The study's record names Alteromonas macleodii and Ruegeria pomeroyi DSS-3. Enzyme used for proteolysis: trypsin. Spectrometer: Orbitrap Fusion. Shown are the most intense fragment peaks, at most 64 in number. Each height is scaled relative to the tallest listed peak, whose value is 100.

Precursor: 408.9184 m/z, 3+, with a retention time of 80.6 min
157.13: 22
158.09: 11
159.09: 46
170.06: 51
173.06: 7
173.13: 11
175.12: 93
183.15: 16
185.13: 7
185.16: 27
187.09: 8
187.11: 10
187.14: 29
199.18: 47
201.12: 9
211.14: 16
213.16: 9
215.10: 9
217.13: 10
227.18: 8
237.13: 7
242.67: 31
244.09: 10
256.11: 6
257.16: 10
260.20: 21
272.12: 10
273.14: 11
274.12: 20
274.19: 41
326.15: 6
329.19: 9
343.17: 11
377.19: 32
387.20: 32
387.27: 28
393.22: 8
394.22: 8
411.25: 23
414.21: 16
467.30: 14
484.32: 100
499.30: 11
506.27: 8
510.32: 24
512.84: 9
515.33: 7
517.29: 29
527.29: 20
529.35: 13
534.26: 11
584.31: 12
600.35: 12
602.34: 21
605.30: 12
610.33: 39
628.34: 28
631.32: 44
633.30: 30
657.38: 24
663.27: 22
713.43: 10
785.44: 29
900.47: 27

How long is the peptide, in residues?
It contains 11 residues.

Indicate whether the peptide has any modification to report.
No, none to report.

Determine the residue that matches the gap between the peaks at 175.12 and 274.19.
Spacing 99.07 -> valine (V), residue mass 99.07.

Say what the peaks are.
y4 at 484.32 | y1 at 175.12 | y2 at 274.19 | b6-H2O at 610.33 | y4^2 at 242.67 | b6 at 628.34 | y3 at 387.27 | b5 at 527.29 | b4 at 414.21 | y4-NH3 at 467.30 | a6 at 600.35 | y9^2 at 499.30 | y1-NH3 at 158.09 | b3 at 343.17 | y2-NH3 at 257.16 | b3-NH3 at 326.15

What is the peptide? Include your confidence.
ARDAITLPLVR
Match confidence: confident
Probably mixed in: LIVDGAFVHVR (3+), giving b2 at 227.18 | y3 at 411.25 | y4 at 510.32 | y5 at 657.38 | y7 at 785.44 | y8 at 900.47